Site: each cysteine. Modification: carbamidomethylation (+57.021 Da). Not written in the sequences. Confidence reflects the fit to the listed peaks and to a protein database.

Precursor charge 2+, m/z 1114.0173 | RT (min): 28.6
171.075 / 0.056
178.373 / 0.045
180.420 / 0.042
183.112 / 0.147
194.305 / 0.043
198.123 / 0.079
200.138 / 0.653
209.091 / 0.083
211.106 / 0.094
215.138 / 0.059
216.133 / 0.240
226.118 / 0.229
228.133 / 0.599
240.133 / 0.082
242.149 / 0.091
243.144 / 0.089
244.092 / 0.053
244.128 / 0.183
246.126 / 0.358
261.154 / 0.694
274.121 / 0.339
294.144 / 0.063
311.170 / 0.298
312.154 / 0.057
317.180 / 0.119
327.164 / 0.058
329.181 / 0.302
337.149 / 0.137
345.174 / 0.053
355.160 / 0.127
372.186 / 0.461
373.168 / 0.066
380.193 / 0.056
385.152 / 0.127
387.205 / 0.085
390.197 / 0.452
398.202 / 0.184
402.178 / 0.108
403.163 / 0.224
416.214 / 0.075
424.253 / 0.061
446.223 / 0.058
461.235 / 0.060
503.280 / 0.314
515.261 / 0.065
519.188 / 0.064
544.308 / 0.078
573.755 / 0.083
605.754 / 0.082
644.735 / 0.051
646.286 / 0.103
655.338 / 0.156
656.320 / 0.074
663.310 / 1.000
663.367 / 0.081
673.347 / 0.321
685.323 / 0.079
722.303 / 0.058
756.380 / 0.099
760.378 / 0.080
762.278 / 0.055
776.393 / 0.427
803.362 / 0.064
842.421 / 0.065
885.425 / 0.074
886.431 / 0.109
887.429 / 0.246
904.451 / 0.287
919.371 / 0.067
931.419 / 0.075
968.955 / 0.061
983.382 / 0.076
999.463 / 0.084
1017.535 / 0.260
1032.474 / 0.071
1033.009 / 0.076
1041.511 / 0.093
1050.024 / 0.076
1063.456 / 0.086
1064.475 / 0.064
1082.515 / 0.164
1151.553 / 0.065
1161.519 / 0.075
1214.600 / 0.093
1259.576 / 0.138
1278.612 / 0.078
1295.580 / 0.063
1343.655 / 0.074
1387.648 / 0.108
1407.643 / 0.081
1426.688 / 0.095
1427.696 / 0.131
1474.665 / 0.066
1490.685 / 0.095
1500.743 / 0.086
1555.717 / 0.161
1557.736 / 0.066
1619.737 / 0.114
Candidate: NLTSKEM(ox)ENM(ox)IQICIENK [0.99]
Mass error: -5.8 ppm | Intensity explained: 73% | Bonds covered: 14 of 17 | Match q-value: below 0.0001 | Source protein: Aldo/keto reductase (Fjoh_0714, A5FM22) | Protein's organism: Flavobacterium johnsoniae | Precursor neutral mass: 2226.020 Da | Stretches of unproven order: N1-L2, N9-M10, N17-K18
Fragment matches: {"y5": 663.310, "y2": 261.154, "a2": 200.138, "b2": 228.133, "y3-H2O": 372.186, "y3": 390.197, "y6": 776.393, "internal IC-CO": 246.126, "internal IC": 274.121, "b6": 673.347, "y4": 503.280, "b3": 329.181, "b3-H2O": 311.170, "y7": 904.451, "y8": 1017.535, "y7-NH3": 887.429, "internal SK": 216.133, "internal CIE": 403.163, "b4-H2O": 398.202, "y2-NH3": 244.128, "b6-H2O": 655.338, "internal CIE-H2O": 385.152, "internal TSK": 317.180, "y13-CH4SO": 1619.737, "internal QIC": 402.178, "b12-CH4SO": 1387.648, "y5-NH3": 646.286, "b7-CH4SO": 756.380, "y12-CH4SO": 1490.685, "b2-NH3": 211.106, "internal IQ": 242.149, "y2-H2O": 243.144, "internal ICI": 387.205, "b9-CH4SO": 999.463, "b10^2+": 605.754, "y11": 1407.643, "internal SK-H2O": 198.123, "b5": 544.308, "y10": 1278.612, "b4": 416.214, "b8-H2O": 931.419, "b8-CH4SO": 885.425, "b6-NH3": 656.320, "y11-CH4SO": 1343.655, "y3-NH3": 373.168, "internal IQIC": 515.261, "b7-NH3": 803.362, "internal LT": 215.138, "internal TSKE": 446.223, "internal SKE-H2O": 327.164, "b3-NH3": 312.154, "internal SKE": 345.174, "internal EN": 244.092}

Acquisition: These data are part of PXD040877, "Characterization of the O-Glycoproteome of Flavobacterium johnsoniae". Derived from Flavobacterium johnsoniae UW101. Conditions of this sample: strain: UW101; material: soluble fraction; extract: SDS-PAGE gel bands, trypsin digest. Digestion protease: trypsin. Recorded on Orbitrap Fusion Lumos.